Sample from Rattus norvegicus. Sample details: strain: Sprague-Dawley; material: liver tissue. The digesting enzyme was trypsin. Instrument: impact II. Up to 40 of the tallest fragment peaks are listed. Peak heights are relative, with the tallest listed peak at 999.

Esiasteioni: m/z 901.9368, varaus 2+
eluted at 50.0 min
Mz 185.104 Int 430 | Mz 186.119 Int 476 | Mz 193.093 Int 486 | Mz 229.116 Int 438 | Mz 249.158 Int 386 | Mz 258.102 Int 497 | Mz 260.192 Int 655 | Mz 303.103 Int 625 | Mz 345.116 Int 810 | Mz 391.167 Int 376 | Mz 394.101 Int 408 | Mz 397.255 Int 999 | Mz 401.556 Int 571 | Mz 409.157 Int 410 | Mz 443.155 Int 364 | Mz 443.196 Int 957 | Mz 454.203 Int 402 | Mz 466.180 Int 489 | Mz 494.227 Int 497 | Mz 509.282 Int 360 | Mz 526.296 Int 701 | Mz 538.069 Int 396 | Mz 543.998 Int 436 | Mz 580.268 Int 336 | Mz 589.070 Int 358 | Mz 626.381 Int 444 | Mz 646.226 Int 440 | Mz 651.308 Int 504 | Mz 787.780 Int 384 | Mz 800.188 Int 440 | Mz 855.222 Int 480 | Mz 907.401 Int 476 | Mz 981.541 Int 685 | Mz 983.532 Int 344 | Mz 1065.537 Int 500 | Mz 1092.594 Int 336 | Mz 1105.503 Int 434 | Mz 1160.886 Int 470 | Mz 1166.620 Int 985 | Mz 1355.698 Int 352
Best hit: LDYGGMGQEVQVEHIK
Probability correct: 90%
Other possibilities: none close
Molecular formula: C78H123N21O26S
Error: -4.3 ppm
Bonds covered: 6 of 15
Protein: Carboxymethylenebutenolidase homolog (Cmbl, Q7TP52)
Protein positions: 16-31
Order taken from the database: L1-D2, Y3-M6, G7-Q8, E9-V12, I15-K16
Matched peaks:
b2 229.116
y2 260.192
y3 397.255
y4 526.296
y8 981.541
y10 1166.620